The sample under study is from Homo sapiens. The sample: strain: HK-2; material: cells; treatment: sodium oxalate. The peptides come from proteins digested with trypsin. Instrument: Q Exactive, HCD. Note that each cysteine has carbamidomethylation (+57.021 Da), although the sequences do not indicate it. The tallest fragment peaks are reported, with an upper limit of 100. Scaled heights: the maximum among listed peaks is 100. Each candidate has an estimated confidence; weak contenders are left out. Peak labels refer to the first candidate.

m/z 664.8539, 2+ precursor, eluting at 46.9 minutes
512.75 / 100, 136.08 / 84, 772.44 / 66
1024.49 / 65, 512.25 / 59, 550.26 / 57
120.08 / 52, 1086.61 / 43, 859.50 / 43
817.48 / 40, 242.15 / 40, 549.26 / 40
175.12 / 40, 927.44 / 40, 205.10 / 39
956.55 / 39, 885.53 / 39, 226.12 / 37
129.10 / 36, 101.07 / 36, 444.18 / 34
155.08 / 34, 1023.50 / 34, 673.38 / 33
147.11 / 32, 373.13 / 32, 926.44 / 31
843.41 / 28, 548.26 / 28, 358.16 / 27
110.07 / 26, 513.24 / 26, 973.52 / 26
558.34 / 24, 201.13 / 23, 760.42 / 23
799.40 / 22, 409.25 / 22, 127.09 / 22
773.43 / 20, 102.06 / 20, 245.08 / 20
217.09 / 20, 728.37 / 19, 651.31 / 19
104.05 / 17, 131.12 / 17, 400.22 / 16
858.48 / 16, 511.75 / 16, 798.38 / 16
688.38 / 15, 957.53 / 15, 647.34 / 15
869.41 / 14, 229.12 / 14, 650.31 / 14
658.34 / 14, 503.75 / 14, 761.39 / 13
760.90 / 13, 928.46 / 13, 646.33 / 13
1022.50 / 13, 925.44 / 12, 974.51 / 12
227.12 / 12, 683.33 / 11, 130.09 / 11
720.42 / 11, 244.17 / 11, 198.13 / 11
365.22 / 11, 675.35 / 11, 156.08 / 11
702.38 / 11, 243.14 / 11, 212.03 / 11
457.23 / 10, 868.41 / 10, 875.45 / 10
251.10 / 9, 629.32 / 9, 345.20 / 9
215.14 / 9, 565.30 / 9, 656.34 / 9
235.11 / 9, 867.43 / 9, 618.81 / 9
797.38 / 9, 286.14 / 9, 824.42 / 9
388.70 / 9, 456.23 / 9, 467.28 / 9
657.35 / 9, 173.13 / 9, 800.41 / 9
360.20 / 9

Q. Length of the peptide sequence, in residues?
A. 12 residues long.

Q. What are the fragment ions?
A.
175.12  y1
360.20  y3
558.34  y5
673.38  y6
772.44  y7
885.53  y8
956.55  y9
245.08  b2
373.13  b3
444.18  b4
1023.50  b10-NH3
217.09  a2
656.34  precursor-NH3^2
101.07  Q immonium
102.06  E immonium

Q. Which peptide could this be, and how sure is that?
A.
1) DEQAIVDVVANR, 99%

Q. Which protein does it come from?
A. Annexin A7 (ANXA7, P20073), residues 204 to 215.